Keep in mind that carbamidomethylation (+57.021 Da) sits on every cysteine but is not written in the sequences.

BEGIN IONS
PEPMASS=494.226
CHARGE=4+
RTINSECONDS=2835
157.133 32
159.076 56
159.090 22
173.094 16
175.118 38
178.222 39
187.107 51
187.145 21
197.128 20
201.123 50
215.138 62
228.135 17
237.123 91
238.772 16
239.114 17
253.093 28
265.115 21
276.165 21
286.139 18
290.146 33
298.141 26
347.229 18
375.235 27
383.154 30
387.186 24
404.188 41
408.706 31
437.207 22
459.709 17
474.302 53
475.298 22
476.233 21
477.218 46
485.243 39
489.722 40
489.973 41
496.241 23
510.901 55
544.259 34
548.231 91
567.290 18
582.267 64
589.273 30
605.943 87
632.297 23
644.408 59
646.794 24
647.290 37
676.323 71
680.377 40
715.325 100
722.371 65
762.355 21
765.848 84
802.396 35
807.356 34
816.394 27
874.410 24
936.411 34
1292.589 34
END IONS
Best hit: GTADVTHDLQEMKEES[Formyl]R
P(correct): 90%
PTMs: formylation on S16; Monoisotopic mass: 1972.8796 Da; From protein: Solute carrier family 2, facilitated glucose transporter member 1 (SLC2A1, P11166); Order not fixed by the main ion series: G1-T2, D4-V5, L9-Q10
Labelled peaks: 159.076 [b(2)+], 173.094 [internal TA], 175.118 [y(1)+], 201.123 [internal VT], 239.114 [internal TH], 253.093 [internal HD], 286.139 [internal ADV], 290.146 [y(2)+], 387.186 [internal KEE], 404.188 [y(6)++], 459.709 [y(7)-H2O++], 476.233 [b(13)+++], 477.218 [y(11)+++], 489.722 [prec-H2O++++], 489.973 [prec-NH3++++], 510.901 [y(12)+++], 548.231 [y(4)+], 582.267 [y(14)+++], 589.273 [y(9)++], 605.943 [y(15)+++], 646.794 [y(10)++], 647.290 [y(10)++ isotope], 676.323 [y(5)+], 715.325 [y(11)++], 765.848 [y(12)++], 807.356 [y(6)+], 936.411 [y(7)+], 1292.589 [y(10)+]

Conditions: Species of origin: Homo sapiens. The sample was digested using trypsin. Tandem mass spectra were obtained on Orbitrap Fusion Lumos.